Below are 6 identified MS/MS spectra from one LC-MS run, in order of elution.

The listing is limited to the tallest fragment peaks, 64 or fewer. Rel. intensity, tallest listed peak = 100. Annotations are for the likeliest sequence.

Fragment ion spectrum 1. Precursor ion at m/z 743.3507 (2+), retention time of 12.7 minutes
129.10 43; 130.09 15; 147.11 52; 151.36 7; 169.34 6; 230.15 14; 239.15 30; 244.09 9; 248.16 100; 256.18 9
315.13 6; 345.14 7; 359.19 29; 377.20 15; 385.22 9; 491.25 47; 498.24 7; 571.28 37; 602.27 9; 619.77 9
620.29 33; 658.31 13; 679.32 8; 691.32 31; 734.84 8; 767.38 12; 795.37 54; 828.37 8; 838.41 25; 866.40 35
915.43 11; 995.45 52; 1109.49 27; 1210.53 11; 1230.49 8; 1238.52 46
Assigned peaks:
147.11  y1 +K
248.16  y2 +T
377.20  y3 +E
491.25  y4 +N
620.29  y5 +E
691.32  y6 +A
828.37  y7 +H
915.43  y8 +S
256.18  b2 +VR
385.22  b3 +E
571.28  b5 +GE
658.31  b6 +S
795.37  b7 +H
866.40  b8 +A
995.45  b9 +E
1109.49  b10 +N
1238.52  b11 +E
619.77  b11(2+)
129.10  y1-H2O
130.09  y1-NH3
230.15  y2-H2O
359.19  y3-H2O
602.27  y5-H2O
239.15  b2-NH3
767.38  a7
838.41  a8
734.84  prec-NH3(2+)
244.09  internal EN
345.14  internal NET
Top hit: VREGESHAENETK
Reliability: 99%
Formula: C59H96N20O25
Organism: Homo sapiens

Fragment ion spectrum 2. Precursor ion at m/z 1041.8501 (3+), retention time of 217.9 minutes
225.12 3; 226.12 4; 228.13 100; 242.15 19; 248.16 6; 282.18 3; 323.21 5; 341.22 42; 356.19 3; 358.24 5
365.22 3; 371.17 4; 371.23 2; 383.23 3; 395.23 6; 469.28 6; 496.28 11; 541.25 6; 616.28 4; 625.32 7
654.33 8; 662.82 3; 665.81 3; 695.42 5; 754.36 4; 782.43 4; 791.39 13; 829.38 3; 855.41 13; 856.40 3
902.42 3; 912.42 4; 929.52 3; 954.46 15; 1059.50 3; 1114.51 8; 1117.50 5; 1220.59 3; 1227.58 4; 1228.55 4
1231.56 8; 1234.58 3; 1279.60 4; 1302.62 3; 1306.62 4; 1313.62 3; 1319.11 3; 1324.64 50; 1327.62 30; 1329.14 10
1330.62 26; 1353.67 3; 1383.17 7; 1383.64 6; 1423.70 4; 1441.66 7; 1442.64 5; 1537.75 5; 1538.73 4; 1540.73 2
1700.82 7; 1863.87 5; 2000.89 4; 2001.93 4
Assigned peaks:
248.16  y2 +TK
395.23  y3 +F
496.28  y4 +T
625.32  y5 +E
754.36  y6 +E
855.41  y7 +T
954.46  y8 +V
1114.51  y9 +C(cam)
1227.58  y10 +L
1324.64  y11 +P
662.82  y11(2+)
1423.70  y12 +V
1537.75  y13 +N
1700.82  y14 +Y
1863.87  y15 +Y
1327.62  y22(2+)
228.13  b2 +NI
341.22  b3 +I
469.28  b4 +Q
1306.62  y11-H2O
1319.11  y22-NH3(2+)
1383.17  y23-NH3(2+)
323.21  b3-H2O
226.12  internal QP
242.15  internal IQ
371.17  internal PLC(cam)
541.25  internal PPSC(cam)V
654.33  internal PPSC(cam)VL
Top hit: NIIQPPSC(cam)VLHYYNVPLC(cam)VTEETFTK as its M+1 isotope
Reliability: 90%
Formula: C141H216N34O42S2
Organism: Homo sapiens

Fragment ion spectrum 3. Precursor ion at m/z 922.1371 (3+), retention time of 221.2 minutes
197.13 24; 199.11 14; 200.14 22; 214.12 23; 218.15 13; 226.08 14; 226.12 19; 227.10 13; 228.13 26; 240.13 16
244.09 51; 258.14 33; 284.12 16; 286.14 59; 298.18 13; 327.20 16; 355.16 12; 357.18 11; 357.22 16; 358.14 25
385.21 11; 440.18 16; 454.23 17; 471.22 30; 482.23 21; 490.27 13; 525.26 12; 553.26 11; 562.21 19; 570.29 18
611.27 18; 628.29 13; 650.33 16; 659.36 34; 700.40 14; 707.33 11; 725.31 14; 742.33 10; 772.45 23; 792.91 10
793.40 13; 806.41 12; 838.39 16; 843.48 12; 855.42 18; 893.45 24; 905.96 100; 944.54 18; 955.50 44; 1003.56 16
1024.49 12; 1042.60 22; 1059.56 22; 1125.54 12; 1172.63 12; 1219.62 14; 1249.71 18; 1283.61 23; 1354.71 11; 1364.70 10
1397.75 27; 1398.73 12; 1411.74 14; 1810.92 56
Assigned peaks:
218.15  y2 +AK
490.27  y5 +SAN
700.40  y7 +PI
1003.56  y9 +FR
1249.71  y11 +FV
792.91  y14(2+) +GYD
1810.92  y16 +PE
905.96  y16(2+)
955.50  y17(2+) +V
286.14  b3 +N(deam)GI
385.21  b4 +V
628.29  b6 +NE
742.33  b7 +N
855.42  b8 +I
200.14  y2-H2O
482.23  b5-NH3
611.27  b6-NH3
725.31  b7-NH3
838.39  b8-NH3
1024.49  b18-NH3(2+)
258.14  a3
197.13  internal VP
199.11  internal PE-CO
214.12  internal VN
226.08  internal NE-H2O
227.10  internal PE
228.13  internal NI
244.09  internal NE
284.12  internal PEG
298.18  internal PIS
327.20  internal IVN
357.18  internal ENI
358.14  internal NEN
471.22  internal NENI
562.21  internal PEGYD
Top hit: N(deam)GIVNENIVPEGYDFVFRPISANAK
Reliability: 99%
Formula: C125H190N32O39
Organism: Homo sapiens

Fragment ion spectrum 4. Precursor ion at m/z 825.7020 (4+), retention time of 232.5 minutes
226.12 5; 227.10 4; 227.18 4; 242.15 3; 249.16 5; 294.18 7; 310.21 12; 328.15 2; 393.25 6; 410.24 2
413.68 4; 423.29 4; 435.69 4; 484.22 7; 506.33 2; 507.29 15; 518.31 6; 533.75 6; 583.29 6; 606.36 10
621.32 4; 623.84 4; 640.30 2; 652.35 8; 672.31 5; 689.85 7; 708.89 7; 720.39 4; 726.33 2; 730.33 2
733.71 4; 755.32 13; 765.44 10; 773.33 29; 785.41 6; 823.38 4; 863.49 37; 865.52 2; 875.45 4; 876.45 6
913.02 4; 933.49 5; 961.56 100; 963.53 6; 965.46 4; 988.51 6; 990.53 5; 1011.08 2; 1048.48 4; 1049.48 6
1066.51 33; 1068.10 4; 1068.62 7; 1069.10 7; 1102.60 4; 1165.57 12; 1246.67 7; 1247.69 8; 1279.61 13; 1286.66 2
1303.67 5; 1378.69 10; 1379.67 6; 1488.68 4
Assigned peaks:
518.31  y4
1246.67  y11
623.84  y11(2+)
652.35  y12(2+) +G
708.89  y13(2+) +I
765.44  y14(2+) +L
863.49  y16(2+) +PV
913.02  y17(2+) +V
961.56  y18(2+) +P
1011.08  y19(2+) +V
1068.10  y20(2+) +N
773.33  b7
435.69  b8(2+) +P
484.22  b9(2+) +P
1066.51  b10 +V
533.75  b10(2+)
1165.57  b11 +V
583.29  b11(2+)
1279.61  b12 +N
640.30  b12(2+)
1378.69  b13 +V
689.85  b13(2+)
875.45  y7-NH3
1286.66  y12-NH3
755.32  b7-H2O
1048.48  b10-H2O
1049.48  b10-NH3
933.49  b18-H2O(2+)
990.53  b19-NH3(2+)
227.10  internal PE
227.18  internal LI
294.18  internal PPV
310.21  internal PVL
328.15  internal PET
393.25  internal PPVV
410.24  internal PVVN
423.29  internal PVLI
506.33  internal PVPVL
507.29  internal PPVVN
606.36  internal PPVVNV
621.32  internal PETPPV
Top hit: DSDKPETPPVVNVPVPVLIGPISGMSRPFVR
Reliability: 90%
Formula: C149H243N39O43S
Organism: Homo sapiens

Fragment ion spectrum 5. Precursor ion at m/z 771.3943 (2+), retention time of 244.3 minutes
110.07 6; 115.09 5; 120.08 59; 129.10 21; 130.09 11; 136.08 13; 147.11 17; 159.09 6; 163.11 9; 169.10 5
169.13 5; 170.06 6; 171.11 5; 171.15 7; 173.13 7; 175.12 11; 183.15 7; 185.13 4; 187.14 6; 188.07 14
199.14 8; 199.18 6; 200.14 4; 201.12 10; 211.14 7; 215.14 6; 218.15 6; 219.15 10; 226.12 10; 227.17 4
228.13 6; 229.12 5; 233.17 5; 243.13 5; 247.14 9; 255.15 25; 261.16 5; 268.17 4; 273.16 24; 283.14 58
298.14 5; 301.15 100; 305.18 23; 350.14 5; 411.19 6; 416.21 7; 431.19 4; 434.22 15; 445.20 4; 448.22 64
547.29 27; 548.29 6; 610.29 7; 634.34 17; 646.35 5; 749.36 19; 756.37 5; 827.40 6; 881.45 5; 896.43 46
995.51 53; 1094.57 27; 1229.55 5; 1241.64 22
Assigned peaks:
147.11  y1 +K
218.15  y2 +A
305.18  y3 +S
434.22  y4 +E
634.34  y6 +SI
749.36  y7 +D
896.43  y8 +F
995.51  y9 +V
1094.57  y10 +V
1241.64  y11 +F
188.07  b2 +(carb)-GS
301.15  b3 +I
448.22  b4 +F
547.29  b5 +V
646.35  b6 +V
129.10  y1-H2O
130.09  y1-NH3
200.14  y2-H2O
201.12  y2-NH3
416.21  y4-H2O
170.06  b2-H2O
283.14  b3-H2O
273.16  a3
171.15  internal VV-CO
199.14  internal VV
215.14  internal IE-CO
219.15  internal FV-CO
233.17  internal IF-CO
243.13  internal IE
247.14  internal FV
261.16  internal IF
350.14  internal FDS
120.08  immonium F
Top hit: (carb)-GSIFVVFDSIESAK
Reliability: 99%
Formula: C70H108N16O23
Organism: Homo sapiens

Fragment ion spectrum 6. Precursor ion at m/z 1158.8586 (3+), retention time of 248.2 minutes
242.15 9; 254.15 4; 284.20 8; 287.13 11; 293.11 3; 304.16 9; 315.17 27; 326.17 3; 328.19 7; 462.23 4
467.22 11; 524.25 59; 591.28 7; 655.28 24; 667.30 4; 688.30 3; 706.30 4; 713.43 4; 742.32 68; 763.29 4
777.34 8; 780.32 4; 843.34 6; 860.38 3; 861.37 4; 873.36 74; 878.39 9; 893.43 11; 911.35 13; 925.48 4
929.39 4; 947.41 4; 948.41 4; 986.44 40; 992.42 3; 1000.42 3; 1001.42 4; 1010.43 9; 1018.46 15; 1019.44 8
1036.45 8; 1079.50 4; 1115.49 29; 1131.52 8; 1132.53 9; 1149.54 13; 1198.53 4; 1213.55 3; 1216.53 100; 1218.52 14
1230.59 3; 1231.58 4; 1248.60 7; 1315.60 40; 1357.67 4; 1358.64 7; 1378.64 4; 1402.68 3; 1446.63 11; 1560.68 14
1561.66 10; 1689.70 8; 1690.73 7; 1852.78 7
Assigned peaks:
304.16  y2 +ER
467.22  y3 +Y
524.25  y4 +G
655.28  y5 +M
742.32  y6 +S
873.36  y7 +M
986.44  y8 +I
1115.49  y9 +E
1216.53  y10 +T
1315.60  y11 +V
1446.63  y12 +M
1560.68  y13 +N
1689.70  y14 +E
1852.78  y15 +Y
315.17  b3 +SNL
462.23  b4 +F
591.28  b5 +E
706.30  b6 +D
777.34  b7 +A
878.39  b8 +T
1036.45  b10 +SA
1149.54  b11 +L
1248.60  b12 +V
287.13  y2-NH3
1198.53  y10-H2O
688.30  b6-H2O
860.38  b8-H2O
861.37  b8-NH3
947.41  b9-H2O
1018.46  b10-H2O
1019.44  b10-NH3
1131.52  b11-H2O
1132.53  b11-NH3
1230.59  b12-H2O
1231.58  b12-NH3
284.20  internal ALV
293.11  internal YE
948.41  b9-H2O isotope
Top hit: SNLFEDATSALVTGQSYENMVTEIMSMGYER as its M+1 isotope
Reliability: 90%
Formula: C147H229N37O54S3
Organism: Homo sapiens

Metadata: Source species: Homo sapiens. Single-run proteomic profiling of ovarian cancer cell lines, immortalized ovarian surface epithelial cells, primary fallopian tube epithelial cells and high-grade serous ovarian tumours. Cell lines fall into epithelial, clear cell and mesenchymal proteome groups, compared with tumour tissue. The sample: material: cell line; strain: JHOS2. The proteins underwent trypsin digestion. Fragmentation used: HCD.